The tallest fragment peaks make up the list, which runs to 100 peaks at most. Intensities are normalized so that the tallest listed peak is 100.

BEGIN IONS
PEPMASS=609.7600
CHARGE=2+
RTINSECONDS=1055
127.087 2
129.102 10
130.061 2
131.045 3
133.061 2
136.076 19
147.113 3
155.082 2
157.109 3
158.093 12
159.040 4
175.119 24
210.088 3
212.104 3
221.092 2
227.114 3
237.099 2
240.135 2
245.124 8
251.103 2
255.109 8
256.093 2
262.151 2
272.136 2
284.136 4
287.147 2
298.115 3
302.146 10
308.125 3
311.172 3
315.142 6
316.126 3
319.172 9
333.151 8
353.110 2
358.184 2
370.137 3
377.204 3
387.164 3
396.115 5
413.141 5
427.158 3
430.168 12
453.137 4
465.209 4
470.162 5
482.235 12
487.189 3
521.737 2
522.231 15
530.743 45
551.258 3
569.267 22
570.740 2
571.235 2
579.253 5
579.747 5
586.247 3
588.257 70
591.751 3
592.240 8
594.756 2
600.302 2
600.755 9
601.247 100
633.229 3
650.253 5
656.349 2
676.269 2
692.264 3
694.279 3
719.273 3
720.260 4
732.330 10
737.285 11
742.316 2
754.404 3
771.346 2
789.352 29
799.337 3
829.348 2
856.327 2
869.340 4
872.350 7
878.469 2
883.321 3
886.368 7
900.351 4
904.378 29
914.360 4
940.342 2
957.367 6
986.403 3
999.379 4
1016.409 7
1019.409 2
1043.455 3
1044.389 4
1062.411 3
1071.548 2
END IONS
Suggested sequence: [Carbamyl]-DRDGYSYGSR
Confidence: 99%
Next best: nothing close
Molecular formula: C49H71N17O20
Share of listed intensity explained: 66%
Bonds covered: 9 of 9
Organism: Homo sapiens
Peak assignments: 131.045 -> a1, 136.076 -> imm(Y), 157.109 -> y1-H2O, 158.093 -> y1-NH3, 159.040 -> b1, 175.119 -> y1, 221.092 -> internal GY, 245.124 -> y2-NH3, 251.103 -> internal YS, 262.151 -> y2, 272.136 -> internal RD, 287.147 -> a2, 298.115 -> b2-NH3, 302.146 -> y3-NH3, 308.125 -> internal GYS, 315.142 -> b2, 319.172 -> y3, 413.141 -> b3-NH3, 430.168 -> b3, 465.209 -> y4-NH3, 470.162 -> b4-NH3, 482.235 -> y4, 487.189 -> b4, 521.737 -> y9-H2O++, 522.231 -> y9-NH3++, 530.743 -> y9++, 551.258 -> y5-H2O, 569.267 -> y5, 600.755 -> prec-H2O++, 601.247 -> prec-NH3++, 633.229 -> b5-NH3, 650.253 -> b5, 719.273 -> b6-H2O, 720.260 -> b6-NH3, 732.330 -> y6, 737.285 -> b6, 771.346 -> y7-H2O, 789.352 -> y7, 872.350 -> a7, 883.321 -> b7-NH3, 886.368 -> y8-H2O, 900.351 -> b7, 904.378 -> y8, 940.342 -> b8-NH3, 957.367 -> b8, 1043.455 -> y9-NH3

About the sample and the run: In terms of species, the sample is from Homo sapiens. Conditions of this sample: clinical group: histologically normal; time: fetal; material: testis; extract: basic reversed-phase peptide fractionation; method: basic reversed-phase fractionation, LTQ Orbitrap Elite; fraction: 01. Peptides were generated by digestion with trypsin. Fragment ions were generated by HCD.